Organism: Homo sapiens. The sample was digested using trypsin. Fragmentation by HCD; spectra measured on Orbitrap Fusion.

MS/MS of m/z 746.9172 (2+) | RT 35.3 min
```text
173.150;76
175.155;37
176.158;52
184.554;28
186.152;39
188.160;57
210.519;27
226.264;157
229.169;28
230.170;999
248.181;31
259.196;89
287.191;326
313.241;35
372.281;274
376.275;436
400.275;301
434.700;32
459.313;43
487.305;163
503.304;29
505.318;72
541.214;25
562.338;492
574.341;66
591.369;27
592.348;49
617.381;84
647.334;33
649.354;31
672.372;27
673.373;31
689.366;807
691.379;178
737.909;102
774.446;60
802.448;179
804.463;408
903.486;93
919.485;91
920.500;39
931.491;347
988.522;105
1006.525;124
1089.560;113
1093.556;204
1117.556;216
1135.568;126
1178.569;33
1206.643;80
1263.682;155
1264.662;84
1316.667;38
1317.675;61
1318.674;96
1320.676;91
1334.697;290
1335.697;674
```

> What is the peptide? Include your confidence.
[+229.1629]-GLSSDLEGEK[+229.1629] - near certain

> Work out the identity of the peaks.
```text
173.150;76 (?)
175.155;37 (?)
176.158;52 (?)
184.554;28 (?)
186.152;39 (?)
188.160;57 (?)
210.519;27 (?)
226.264;157 (?)
229.169;28 (?)
230.170;999 (intact tag)
248.181;31 (?)
259.196;89 (a1)
287.191;326 (b1)
313.241;35 (?)
372.281;274 (a2)
376.275;436 (y1)
400.275;301 (b2)
434.700;32 (?)
459.313;43 (a3)
487.305;163 (b3)
503.304;29 (?)
505.318;72 (y2)
541.214;25 (?)
562.338;492 (y3)
574.341;66 (b4)
591.369;27 (?)
592.348;49 (?)
617.381;84 (?)
647.334;33 (?)
649.354;31 (?)
672.372;27 (?)
673.373;31 (y4-H2O)
689.366;807 (b5)
691.379;178 (y4)
737.909;102 (prec-H2O 2+)
774.446;60 (?)
802.448;179 (b6)
804.463;408 (y5)
903.486;93 (?)
919.485;91 (y6)
920.500;39 (?)
931.491;347 (b7)
988.522;105 (b8)
1006.525;124 (y7)
1089.560;113 (a9)
1093.556;204 (y8)
1117.556;216 (b9)
1135.568;126 (?)
1178.569;33 (?)
1206.643;80 (y9)
1263.682;155 (?)
1264.662;84 (?)
1316.667;38 (?)
1317.675;61 (?)
1318.674;96 (?)
1320.676;91 (?)
1334.697;290 (?)
1335.697;674 (?)
```

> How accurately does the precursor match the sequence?
Compared with the calculated m/z (746.9166), the error amounts to +0.8 ppm.

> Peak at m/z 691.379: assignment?
For m/z 691.379, the assignment is y4: the last 4 residues (EGEK), charge 1+.